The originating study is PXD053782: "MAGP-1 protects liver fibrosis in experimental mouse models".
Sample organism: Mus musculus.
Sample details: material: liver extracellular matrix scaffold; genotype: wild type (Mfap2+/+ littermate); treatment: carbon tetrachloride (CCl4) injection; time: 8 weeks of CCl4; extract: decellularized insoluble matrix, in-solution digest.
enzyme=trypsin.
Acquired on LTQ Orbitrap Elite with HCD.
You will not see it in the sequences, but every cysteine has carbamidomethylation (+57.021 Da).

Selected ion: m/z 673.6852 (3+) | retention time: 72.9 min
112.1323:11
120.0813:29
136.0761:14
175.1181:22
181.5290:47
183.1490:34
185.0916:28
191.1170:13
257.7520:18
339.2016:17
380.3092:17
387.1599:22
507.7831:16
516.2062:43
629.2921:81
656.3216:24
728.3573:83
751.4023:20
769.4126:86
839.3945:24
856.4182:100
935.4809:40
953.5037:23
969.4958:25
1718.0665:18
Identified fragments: {"175.1181": "y1", "387.1599": "y3", "516.2062": "y4", "629.2921": "y5", "728.3573": "y6", "856.4182": "y7", "969.4958": "y8", "656.3216": "b6", "769.4126": "b7", "953.5037": "b9", "839.3945": "y7-NH3", "339.2016": "b3-H2O", "751.4023": "b7-H2O", "935.4809": "b9-H2O", "185.0916": "PS internal"}
Top hit: KLDPDSIPSPIQVIEN(-17.03)DR
Match confidence: 0.75
Observed mass: 2018.034 Da